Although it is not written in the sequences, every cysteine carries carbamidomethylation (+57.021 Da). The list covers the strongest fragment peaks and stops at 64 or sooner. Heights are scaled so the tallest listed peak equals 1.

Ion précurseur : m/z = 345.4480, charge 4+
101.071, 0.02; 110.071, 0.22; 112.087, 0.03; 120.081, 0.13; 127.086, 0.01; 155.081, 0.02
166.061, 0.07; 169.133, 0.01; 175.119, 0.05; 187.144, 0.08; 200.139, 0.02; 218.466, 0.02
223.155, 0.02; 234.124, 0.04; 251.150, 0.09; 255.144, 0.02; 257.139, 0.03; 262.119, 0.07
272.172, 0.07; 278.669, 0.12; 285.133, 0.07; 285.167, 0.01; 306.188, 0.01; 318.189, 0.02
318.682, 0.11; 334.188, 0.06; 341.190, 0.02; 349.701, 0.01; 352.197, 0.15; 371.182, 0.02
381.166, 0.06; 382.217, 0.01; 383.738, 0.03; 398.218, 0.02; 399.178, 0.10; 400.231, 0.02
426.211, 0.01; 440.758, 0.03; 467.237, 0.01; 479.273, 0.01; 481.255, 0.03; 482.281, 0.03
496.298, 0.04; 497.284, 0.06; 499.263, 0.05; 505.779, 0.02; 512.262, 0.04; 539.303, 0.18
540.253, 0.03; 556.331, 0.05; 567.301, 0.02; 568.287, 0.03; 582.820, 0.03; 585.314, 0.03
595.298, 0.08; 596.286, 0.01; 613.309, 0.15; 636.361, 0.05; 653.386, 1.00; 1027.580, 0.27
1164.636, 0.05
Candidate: TIHFNLPGARPR (prob. 0.99)
PTMs: none; Theoretical neutral mass: 1377.7630 Da; Cleavages seen: 8 of 11; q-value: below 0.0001; From protein: Uncharacterized protein (SMACR_01474, A0A8S8ZUC3); Species: Sordaria macrospora; Measured neutral mass: 1377.763 Da; Order not fixed by the main ion series: T1-I2, G8-R10
Ion assignments:
101.071, 0.02 "n/a"; 110.071, 0.22 "imm(H)"; 112.087, 0.03 "imm(R-NH3)"; 120.081, 0.13 "imm(F)"; 127.086, 0.01 "internal PG-CO"; 155.081, 0.02 "internal PG"
166.061, 0.07 "n/a"; 169.133, 0.01 "n/a"; 175.119, 0.05 "y1"; 187.144, 0.08 "a2"; 200.139, 0.02 "n/a"; 218.466, 0.02 "y6+++"
223.155, 0.02 "internal IH-CO"; 234.124, 0.04 "internal FN-CO"; 251.150, 0.09 "internal IH"; 255.144, 0.02 "y2-NH3"; 257.139, 0.03 "internal HF-CO"; 262.119, 0.07 "internal FN"
272.172, 0.07 "y2"; 278.669, 0.12 "y5++"; 285.133, 0.07 "internal HF"; 285.167, 0.01 "internal GAR"; 306.188, 0.01 "n/a"; 318.189, 0.02 "n/a"
318.682, 0.11 "y6-NH3++"; 334.188, 0.06 "b3-H2O"; 341.190, 0.02 "parent-NH3++++"; 349.701, 0.01 "n/a"; 352.197, 0.15 "b3"; 371.182, 0.02 "n/a"
381.166, 0.06 "n/a"; 382.217, 0.01 "internal PGAR"; 383.738, 0.03 "y7++"; 398.218, 0.02 "internal IHF"; 399.178, 0.10 "internal HFN"; 400.231, 0.02 "n/a"
426.211, 0.01 "n/a"; 440.758, 0.03 "y8++"; 467.237, 0.01 "n/a"; 479.273, 0.01 "internal PGARP"; 481.255, 0.03 "b4-H2O"; 482.281, 0.03 "y4-NH3"
496.298, 0.04 "n/a"; 497.284, 0.06 "n/a"; 499.263, 0.05 "b4"; 505.779, 0.02 "y9-NH3++"; 512.262, 0.04 "internal IHFN"; 539.303, 0.18 "y5-NH3"
540.253, 0.03 "n/a"; 556.331, 0.05 "y5"; 567.301, 0.02 "n/a"; 568.287, 0.03 "n/a"; 582.820, 0.03 "y10++"; 585.314, 0.03 "a5"
595.298, 0.08 "b5-H2O"; 596.286, 0.01 "b5-NH3"; 613.309, 0.15 "b5"; 636.361, 0.05 "y6-NH3"; 653.386, 1.00 "y6"; 1027.580, 0.27 "y9"
1164.636, 0.05 "y10"

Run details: Sample source (organism): Sordaria macrospora. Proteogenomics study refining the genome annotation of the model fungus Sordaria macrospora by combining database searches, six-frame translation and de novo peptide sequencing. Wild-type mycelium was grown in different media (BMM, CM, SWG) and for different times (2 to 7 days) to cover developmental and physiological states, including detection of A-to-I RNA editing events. Sample details: strain: R19027 (wild type); genotype: wild type; genome: PRJNA391581; material: mycelium; time: 7 days; medium: BMM liquid medium; method: trypsin digestion, pH 8. The proteins were cleaved with trypsin.